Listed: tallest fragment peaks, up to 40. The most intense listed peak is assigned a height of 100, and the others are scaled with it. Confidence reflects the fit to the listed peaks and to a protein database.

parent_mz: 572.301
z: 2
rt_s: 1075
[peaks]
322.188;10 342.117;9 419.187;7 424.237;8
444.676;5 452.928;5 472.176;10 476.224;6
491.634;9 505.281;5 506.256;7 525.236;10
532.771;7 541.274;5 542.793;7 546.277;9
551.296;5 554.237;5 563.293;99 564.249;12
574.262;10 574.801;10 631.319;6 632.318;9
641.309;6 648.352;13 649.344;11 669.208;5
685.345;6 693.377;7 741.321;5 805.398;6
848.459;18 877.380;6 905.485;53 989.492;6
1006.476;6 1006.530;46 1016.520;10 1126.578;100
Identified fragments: 322.188 is y2 +FR | 551.296 is y4 +QT | 648.352 is y5 +P | 848.459 is y7 +VT | 905.485 is y8 +G | 1006.530 is y9 +T | 631.319 is y5-NH3 | 989.492 is y9-NH3 | 805.398 is b8-NH3 | 563.293 is prec-H2O++
Rank 1: HTGVTPQTFR
Estimated confidence: near certain, 99%
Molecular formula: C50H78N16O15 | Calculated monoisotopic mass: 1142.5833 Da | Matched intensity: 46% | Backbone bonds with an ion: 6 of 9 | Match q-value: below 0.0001 | From protein: Transcriptional regulator, AraC family (Fjoh_2992, A5FFK1) | Location: 255-264 | Taxon: Flavobacterium johnsoniae

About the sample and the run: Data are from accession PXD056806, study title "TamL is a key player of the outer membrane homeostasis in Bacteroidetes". Sample from Flavobacterium johnsoniae. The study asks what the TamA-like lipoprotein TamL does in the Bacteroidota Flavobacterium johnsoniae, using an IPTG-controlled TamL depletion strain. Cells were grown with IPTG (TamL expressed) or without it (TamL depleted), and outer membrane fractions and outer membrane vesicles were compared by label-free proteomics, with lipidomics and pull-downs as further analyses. Experimental condition: medium: CYE medium. Enzyme used for proteolysis: trypsin. Recorded on timsTOF Pro.